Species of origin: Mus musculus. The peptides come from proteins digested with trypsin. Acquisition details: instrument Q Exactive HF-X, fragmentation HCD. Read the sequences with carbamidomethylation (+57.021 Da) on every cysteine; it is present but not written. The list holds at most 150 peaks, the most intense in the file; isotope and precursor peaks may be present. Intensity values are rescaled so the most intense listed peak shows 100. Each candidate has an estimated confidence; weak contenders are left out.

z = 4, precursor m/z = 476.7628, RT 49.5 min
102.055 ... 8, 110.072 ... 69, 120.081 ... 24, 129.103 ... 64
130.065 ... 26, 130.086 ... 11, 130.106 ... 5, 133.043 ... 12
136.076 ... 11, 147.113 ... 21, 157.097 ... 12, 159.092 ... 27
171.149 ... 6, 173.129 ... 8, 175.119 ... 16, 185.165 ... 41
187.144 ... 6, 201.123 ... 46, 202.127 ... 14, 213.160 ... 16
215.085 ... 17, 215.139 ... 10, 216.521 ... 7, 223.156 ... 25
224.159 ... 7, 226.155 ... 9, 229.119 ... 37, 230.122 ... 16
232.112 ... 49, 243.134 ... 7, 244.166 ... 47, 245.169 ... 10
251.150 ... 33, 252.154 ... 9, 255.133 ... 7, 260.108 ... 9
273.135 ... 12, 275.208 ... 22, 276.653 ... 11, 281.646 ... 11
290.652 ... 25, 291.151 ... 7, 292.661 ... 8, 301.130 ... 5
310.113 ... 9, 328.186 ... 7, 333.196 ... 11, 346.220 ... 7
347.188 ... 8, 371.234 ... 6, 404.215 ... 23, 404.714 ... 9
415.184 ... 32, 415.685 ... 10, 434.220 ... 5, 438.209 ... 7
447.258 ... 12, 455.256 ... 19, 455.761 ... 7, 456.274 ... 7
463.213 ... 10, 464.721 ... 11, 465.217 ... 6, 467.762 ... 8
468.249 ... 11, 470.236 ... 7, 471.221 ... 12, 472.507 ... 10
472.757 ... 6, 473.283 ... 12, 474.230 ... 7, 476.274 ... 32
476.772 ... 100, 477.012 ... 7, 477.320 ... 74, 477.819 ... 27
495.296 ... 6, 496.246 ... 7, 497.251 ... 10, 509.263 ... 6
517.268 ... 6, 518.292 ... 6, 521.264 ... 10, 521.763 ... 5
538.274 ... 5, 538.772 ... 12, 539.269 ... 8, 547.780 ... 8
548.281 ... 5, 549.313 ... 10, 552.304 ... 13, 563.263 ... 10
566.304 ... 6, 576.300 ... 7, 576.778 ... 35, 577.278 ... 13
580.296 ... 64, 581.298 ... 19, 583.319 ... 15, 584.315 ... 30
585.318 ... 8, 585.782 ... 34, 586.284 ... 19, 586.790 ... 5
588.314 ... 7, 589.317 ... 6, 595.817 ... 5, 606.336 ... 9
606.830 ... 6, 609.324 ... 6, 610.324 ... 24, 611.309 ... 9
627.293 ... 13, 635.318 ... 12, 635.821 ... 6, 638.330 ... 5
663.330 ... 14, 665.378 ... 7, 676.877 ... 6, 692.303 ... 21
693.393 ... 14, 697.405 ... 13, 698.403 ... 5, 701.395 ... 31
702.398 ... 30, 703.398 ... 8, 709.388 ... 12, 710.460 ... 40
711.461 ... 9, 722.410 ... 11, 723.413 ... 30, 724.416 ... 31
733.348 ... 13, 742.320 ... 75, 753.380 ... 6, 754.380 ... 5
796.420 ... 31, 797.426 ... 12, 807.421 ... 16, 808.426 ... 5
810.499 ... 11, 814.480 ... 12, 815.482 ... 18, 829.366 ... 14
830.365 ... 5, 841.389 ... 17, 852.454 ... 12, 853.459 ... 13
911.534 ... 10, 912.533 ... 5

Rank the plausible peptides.
HRGASAINWTLIHGDKK, 99%

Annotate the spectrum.
110.072 immonium H; 129.103 y1-H2O+; 580.296 b6+; 584.315 y5+; 159.092 immonium W; 290.652 b6++; 404.215 b8++; 275.208 y2+; 147.113 y1+; 581.298 b6+ isotope; 807.421 b8+; 552.304 a6+; 697.405 y6+; 447.258 y4+; 538.772 b10-H2O++; 281.646 b6-H2O++; 130.086 y1-NH3+; 497.251 b9++; 911.534 y8+; 549.313 y9++; 563.263 b6-NH3+; 472.507 prec-NH3++++; 606.336 y10++; 310.113 HGD internal; 404.714 b8++ isotope; 539.269 b10-H2O++ isotope; 585.318 y5+ isotope; 292.661 y5++; 547.780 b10++; 456.274 y8++; 255.133 b5++; 291.151 b6++ isotope; 438.209 HGDK internal; 472.757 prec-NH3++++ isotope; 566.304 y5-H2O+; 509.263 b5+; 808.426 b8+ isotope; 698.403 y6+ isotope; 912.533 y8+ isotope; 130.106 y1-H2O+ isotope; 548.281 b10++ isotope
Probable co-eluting peptide: HLLDGIQR, charge 2, m/z 476.27; its peaks: 175.119 y1+; 251.150 b2+; 473.283 y4+; 588.314 y5+; 701.395 y6+; 814.480 y7+